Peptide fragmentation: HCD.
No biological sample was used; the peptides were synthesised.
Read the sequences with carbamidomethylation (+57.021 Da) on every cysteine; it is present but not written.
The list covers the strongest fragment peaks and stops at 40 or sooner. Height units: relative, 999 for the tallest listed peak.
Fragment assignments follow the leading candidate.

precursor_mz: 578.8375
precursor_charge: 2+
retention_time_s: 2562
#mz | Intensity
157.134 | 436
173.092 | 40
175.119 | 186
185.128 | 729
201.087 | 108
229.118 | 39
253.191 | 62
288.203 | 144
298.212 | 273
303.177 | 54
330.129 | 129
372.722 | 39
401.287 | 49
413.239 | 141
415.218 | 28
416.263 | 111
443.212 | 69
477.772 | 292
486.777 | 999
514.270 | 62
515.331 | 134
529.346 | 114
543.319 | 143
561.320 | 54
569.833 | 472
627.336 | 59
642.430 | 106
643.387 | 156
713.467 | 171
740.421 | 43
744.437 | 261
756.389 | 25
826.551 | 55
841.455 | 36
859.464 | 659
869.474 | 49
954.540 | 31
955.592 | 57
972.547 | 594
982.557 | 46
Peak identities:
175.119  y1
288.203  y2
401.287  y3
515.331  y4
643.387  y5
744.437  y6
372.722  y6^2
859.464  y7
972.547  y8
486.777  y8^2
543.319  y9^2
185.128  b2
298.212  b3
413.239  b4
756.389  b7
869.474  b8
982.557  b9
841.455  y7-18
954.540  y8-18
477.772  y8-18^2
157.134  a2
569.833  parent-18^2
229.118  int(LD)
Match: ALLDTQNLLR
How sure: confident
Mods: none | Molecular formula: C50H89N15O16 | Theoretical neutral mass: 1155.6612 Da | Error: -0.6 ppm | Explained intensity: 82% | Bond coverage: 9 of 9 | Stretches of unproven order: none